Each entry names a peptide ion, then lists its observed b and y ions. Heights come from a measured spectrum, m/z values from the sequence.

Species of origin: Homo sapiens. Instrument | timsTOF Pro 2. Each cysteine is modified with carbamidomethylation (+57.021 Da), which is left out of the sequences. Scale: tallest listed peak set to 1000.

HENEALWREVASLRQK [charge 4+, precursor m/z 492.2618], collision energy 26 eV
```text
291.119 (802) "b5++"
316.198 (509) "y5++"
381.152 (439) "b3"
431.272 (439) "y3"
510.194 (354) "b4"
518.752 (184) "b8++"
544.357 (358) "y4"
581.231 (1000) "b5"
583.273 (533) "b9++"
631.389 (325) "y5"
632.807 (608) "b10++"
636.862 (679) "y10++"
668.326 (481) "b11++"
693.404 (670) "y11++"
694.315 (335) "b6"
702.426 (476) "y6"
711.842 (467) "b12++"
728.923 (500) "y12++"
793.444 (717) "y13++"
850.466 (670) "y14++"
930.537 (458) "y8"
```

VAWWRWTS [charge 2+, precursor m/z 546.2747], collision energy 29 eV
```text
357.192 (323) "b3"
393.177 (259) "y3"
549.278 (262) "y4"
699.373 (383) "b5"
735.357 (690) "y5"
885.452 (591) "b6"
921.437 (1000) "y6"
986.500 (29) "b7"
992.474 (751) "y7"
```

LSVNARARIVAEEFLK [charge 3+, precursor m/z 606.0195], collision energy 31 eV
```text
260.197 (250) "y2"
407.265 (408) "y3"
434.759 (474) "b8++"
588.343 (572) "y10++"
640.875 (1000) "b12++"
705.397 (697) "b13++"
736.388 (619) "y6"
778.931 (526) "b14++"
835.456 (730) "y7"
835.473 (967) "b15++"
1516.859 (474) "y13"
```

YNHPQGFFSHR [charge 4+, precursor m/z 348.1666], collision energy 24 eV
```text
349.156 (320) "b6++"
399.210 (1000) "y3"
415.172 (427) "b3"
546.278 (653) "y4"
693.347 (467) "y5"
750.368 (600) "y6"
844.374 (293) "b7"
878.427 (547) "y7"
```

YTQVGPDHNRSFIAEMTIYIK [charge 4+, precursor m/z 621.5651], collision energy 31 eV
```text
265.118 (397) "b2"
384.720 (407) "y6++"
393.177 (268) "b3"
423.260 (356) "y3"
536.344 (428) "y4"
541.302 (376) "y9++"
549.267 (340) "b5"
637.392 (516) "y5"
701.829 (521) "b12++"
736.403 (624) "y12++"
758.371 (392) "b13++"
761.346 (485) "b7"
768.432 (211) "y6"
793.889 (289) "b14++"
858.410 (820) "b15++"
897.475 (232) "y7"
898.405 (294) "b8"
923.931 (680) "b16++"
968.512 (335) "y8"
996.504 (1000) "y17++"
1030.997 (46) "b18++"
1046.038 (577) "y18++"
1315.697 (304) "y11"
```

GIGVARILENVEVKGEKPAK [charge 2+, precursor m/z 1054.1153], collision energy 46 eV
```text
757.457 (710) "y7"
780.509 (411) "b8"
909.552 (1000) "b9"
1122.663 (832) "b11"
1350.774 (533) "b13"
1664.933 (84) "b16"
```

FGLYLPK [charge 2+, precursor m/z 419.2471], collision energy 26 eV
```text
244.166 (779) "y2"
318.181 (831) "b3"
357.250 (559) "y3"
481.245 (584) "b4"
520.313 (455) "y4"
633.397 (1000) "y5"
690.419 (760) "y6"
```

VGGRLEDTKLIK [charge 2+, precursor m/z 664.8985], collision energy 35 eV
```text
260.197 (606) "y2"
370.220 (874) "b4"
373.281 (993) "y3"
483.304 (800) "b5"
602.424 (520) "y5"
612.346 (613) "b6"
717.451 (547) "y6"
727.373 (1000) "b7"
828.421 (640) "b8"
956.516 (660) "b9"
959.577 (580) "y8"
1069.600 (507) "b10"
1182.684 (493) "b11"
```

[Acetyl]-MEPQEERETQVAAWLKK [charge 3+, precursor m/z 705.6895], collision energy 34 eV
```text
303.101 (481) "b2"
358.726 (615) "y6++"
388.292 (385) "y3"
472.290 (378) "y8++"
528.212 (348) "b4"
574.371 (489) "y4"
645.408 (322) "y5"
650.777 (489) "b10++"
657.255 (333) "b5"
665.385 (444) "y11++"
700.312 (359) "b11++"
716.445 (233) "y6"
729.907 (33) "y12++"
794.428 (563) "y13++"
815.514 (267) "y7"
858.457 (148) "y14++"
864.388 (96) "b14++"
906.984 (1000) "y15++"
943.572 (115) "y8"
971.505 (230) "y16++"
1044.620 (433) "y9"
1172.489 (152) "b9"
1300.547 (159) "b10"
1458.806 (270) "y12"
```

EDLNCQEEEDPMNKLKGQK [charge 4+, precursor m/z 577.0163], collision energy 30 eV
```text
245.077 (508) "b2"
332.193 (512) "y3"
358.161 (437) "b3"
408.259 (595) "y7++"
460.288 (386) "y4"
472.204 (492) "b4"
473.779 (417) "y8++"
522.305 (847) "y9++"
573.372 (358) "y5"
579.819 (914) "y10++"
632.234 (220) "b5"
644.340 (374) "y11++"
701.467 (457) "y6"
708.861 (1000) "y12++"
760.293 (268) "b6"
773.383 (614) "y13++"
815.510 (729) "y7"
837.412 (382) "y14++"
917.427 (666) "y15++"
946.550 (169) "y8"
974.449 (527) "y16++"
1043.603 (382) "y9"
```

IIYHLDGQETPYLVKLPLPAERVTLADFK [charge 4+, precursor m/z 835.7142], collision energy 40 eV
```text
294.181 (897) "y2"
480.245 (746) "y4"
527.298 (175) "b4"
585.793 (937) "b10++"
593.329 (580) "y5"
623.843 (873) "y11++"
640.382 (508) "b5"
680.385 (984) "y12++"
694.377 (508) "y6"
715.851 (992) "b12++"
728.912 (793) "y13++"
755.409 (563) "b6"
772.393 (1000) "b13++"
785.454 (659) "y14++"
899.035 (825) "y16++"
942.517 (770) "b16++"
955.577 (857) "y17++"
1069.531 (611) "b9"
1170.579 (365) "b10"
1456.816 (95) "y13"
```